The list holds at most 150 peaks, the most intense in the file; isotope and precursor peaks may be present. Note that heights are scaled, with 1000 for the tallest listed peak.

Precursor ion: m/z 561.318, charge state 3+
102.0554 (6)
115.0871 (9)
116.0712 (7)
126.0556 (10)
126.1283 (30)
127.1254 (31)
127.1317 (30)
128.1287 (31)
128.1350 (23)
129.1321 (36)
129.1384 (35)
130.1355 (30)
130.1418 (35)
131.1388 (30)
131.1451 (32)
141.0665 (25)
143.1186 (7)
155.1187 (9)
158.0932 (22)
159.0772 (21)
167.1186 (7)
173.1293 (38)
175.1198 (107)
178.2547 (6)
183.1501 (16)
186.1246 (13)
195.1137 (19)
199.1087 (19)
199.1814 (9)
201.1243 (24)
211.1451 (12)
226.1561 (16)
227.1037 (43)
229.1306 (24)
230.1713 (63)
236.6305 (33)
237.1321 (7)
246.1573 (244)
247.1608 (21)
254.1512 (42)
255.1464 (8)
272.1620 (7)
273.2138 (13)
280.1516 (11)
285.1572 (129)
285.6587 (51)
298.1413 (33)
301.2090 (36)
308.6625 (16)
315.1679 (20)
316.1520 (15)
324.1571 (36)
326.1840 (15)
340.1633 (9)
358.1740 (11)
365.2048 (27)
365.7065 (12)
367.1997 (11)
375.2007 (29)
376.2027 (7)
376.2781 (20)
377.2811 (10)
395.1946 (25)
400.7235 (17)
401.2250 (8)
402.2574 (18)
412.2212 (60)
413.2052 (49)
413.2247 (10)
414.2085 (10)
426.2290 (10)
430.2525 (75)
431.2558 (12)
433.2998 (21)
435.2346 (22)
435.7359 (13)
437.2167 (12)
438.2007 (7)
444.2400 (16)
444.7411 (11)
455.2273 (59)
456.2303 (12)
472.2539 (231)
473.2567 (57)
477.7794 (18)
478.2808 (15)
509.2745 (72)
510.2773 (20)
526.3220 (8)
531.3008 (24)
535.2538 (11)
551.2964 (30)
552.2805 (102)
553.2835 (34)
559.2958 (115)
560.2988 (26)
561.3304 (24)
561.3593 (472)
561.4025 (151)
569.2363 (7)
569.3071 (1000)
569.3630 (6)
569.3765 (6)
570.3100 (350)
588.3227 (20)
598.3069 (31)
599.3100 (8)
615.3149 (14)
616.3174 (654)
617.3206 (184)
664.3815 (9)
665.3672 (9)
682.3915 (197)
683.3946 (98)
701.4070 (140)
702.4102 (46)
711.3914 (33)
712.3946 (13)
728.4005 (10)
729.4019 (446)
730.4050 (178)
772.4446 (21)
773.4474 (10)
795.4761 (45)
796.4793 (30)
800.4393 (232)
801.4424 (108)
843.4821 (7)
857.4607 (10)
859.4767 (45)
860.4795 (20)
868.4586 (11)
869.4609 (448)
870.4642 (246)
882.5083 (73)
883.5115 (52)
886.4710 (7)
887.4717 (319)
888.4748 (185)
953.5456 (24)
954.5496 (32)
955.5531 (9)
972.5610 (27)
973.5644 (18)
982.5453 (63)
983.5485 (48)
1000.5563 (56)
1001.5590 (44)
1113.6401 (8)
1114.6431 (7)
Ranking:
- [TMT6plex]-AEEGLASLLPPEAR (0.99)
Modified residues: a TMT 6/10/11-plex tag on the N-terminus
Intensity explained: 85%
Organism: Desulfitobacterium hafniense
Precursor neutral mass: 1680.932 Da
Stretches of unproven order: none
Fragment matches: y1+ 175.12; y2+ 246.16; y3+ 375.20; y4+ 472.25; y4++ 236.63; y5+ 569.31; y5++ 285.16; y6+ 682.39; y7+ 795.48; y8+ 882.51; y9+ 953.55; b1+ 301.21; b2+ 430.25; b3+ 559.30; b4+ 616.32; b5+ 729.40; b6+ 800.44; b7+ 887.47; b8+ 1000.56; b9+ 1113.64; y1-NH3+ 158.09; y2-NH3+ 229.13; y3-NH3+ 358.17; y4-NH3+ 455.23; y5-H2O+ 551.30; y5-NH3+ 552.28; y6-H2O+ 664.38; y6-NH3+ 665.37; b4-H2O+ 598.31; b5-H2O+ 711.39; b7-H2O+ 869.46; b8-H2O+ 982.55; a1+ 273.21; a2+ 402.26; a3+ 531.30; a4+ 588.32; a5+ 701.41; a6+ 772.44; a7+ 859.48; a8+ 972.56; internal-AS-H2O 141.07; internal-AS 159.08; internal-PP-CO 167.12; internal-SL-CO 173.13; internal-LP-CO 183.15; internal-PP 195.11; internal-PE-CO 199.11; internal-SL 201.12; internal-LP 211.15; internal-PE 227.10; internal-LAS-H2O 254.15; internal-LAS 272.16; internal-PEA 298.14; internal-PPE 324.16; internal-PPEA 395.19; immonium E 102.06; whole tag 230.17; tag reporter 126.13; tag reporter 127.13; tag reporter 127.13; tag reporter 128.13; tag reporter 128.14; tag reporter 129.13; tag reporter 129.14; tag reporter 130.14; tag reporter 130.14; tag reporter 131.14; tag reporter 131.15; y4++ 13C 237.13; y2+ 13C 247.16; y5++ 13C 285.66; y3+ 13C 376.20; b2+ 13C 431.26; y4-NH3+ 13C 456.23; y4+ 13C 473.26; y5-NH3+ 13C 553.28; b3+ 13C 560.30; y5+ 13C 570.31; b4-H2O+ 13C 599.31; b4+ 13C 617.32; y6+ 13C 683.39; a5+ 13C 702.41; b5-H2O+ 13C 712.39; b5+ 13C 730.41; a6+ 13C 773.45; y7+ 13C 796.48; b6+ 13C 801.44; a7+ 13C 860.48; b7-H2O+ 13C 870.46; y8+ 13C 883.51; b7+ 13C 888.47; a8+ 13C 973.56; b8-H2O+ 13C 983.55; b8+ 13C 1001.56; b9+ 13C 1114.64

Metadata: Origin (species): Desulfitobacterium hafniense DCB-2. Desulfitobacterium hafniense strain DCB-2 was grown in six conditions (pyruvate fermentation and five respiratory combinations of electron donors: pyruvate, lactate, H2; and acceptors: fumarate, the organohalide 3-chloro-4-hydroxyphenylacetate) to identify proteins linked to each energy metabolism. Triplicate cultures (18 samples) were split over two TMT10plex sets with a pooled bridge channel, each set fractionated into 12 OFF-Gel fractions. Conditions of this sample: strain: DCB-2; material: cells; extract: OFF-Gel peptide fraction; fraction: 01. Proteolysis: trypsin. Fragmentation: HCD; instrument: Orbitrap Fusion Lumos.